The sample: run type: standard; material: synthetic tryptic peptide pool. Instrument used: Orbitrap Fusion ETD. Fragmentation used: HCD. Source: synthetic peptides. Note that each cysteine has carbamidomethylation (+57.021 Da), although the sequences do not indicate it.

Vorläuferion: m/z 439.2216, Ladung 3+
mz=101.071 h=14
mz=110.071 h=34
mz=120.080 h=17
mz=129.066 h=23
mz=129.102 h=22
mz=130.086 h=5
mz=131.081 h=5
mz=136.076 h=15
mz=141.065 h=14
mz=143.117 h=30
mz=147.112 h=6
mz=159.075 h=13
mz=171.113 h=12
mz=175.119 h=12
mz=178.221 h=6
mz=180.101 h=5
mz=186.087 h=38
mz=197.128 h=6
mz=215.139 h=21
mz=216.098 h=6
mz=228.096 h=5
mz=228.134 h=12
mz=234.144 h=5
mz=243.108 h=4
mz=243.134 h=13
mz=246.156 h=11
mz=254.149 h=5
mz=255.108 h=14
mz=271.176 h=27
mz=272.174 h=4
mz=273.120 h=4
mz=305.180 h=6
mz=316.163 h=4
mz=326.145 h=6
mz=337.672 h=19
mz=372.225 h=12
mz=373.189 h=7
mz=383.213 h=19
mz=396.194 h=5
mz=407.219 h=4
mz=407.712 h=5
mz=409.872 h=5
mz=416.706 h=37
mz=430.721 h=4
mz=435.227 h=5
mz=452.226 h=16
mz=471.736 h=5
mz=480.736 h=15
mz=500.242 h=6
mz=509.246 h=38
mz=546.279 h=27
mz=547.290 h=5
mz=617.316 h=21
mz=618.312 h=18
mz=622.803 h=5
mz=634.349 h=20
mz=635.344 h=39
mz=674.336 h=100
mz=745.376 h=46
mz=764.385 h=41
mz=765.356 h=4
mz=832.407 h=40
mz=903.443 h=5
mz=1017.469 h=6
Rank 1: GQLGGASAGAYHAR
Confidence in the match: near certain, 99%
Elemental formula: C55H86N20O18
Monoisotopic mass: 1314.6429 Da
Precursor error: +0.1 ppm
Intensity explained: 67%
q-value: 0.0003
Observed mass: 1314.643 Da
Ion assignments:
* 674.34 = y6
* 745.38 = y7
* 832.41 = y8
* 509.25 = y11²⁺
* 186.09 = b2
* 416.71 = y8²⁺
* 110.07 = Imm-H
* 143.12 = internal-LG-CO
* 546.28 = y4
* 271.18 = a3
* 129.07 = internal-GA
* 617.32 = y5
* 383.21 = y3
* 337.67 = y6²⁺
* 452.23 = y9²⁺
* 136.08 = Imm-Y
* 480.74 = y10²⁺
* 141.07 = internal-AS-H2O
* 101.07 = Imm-Q
* 159.08 = internal-AS
* 175.12 = y1
* 228.13 = internal-LGG
* 171.11 = internal-LG
* 246.16 = y2
* 373.19 = y7²⁺
* 216.10 = internal-GAS
* 500.24 = y11-H2O²⁺
* 903.44 = y9
* 471.74 = y10-H2O²⁺
* 547.29 = y4 isotope
* 131.08 = internal-AS-CO
* 273.12 = internal-GGAS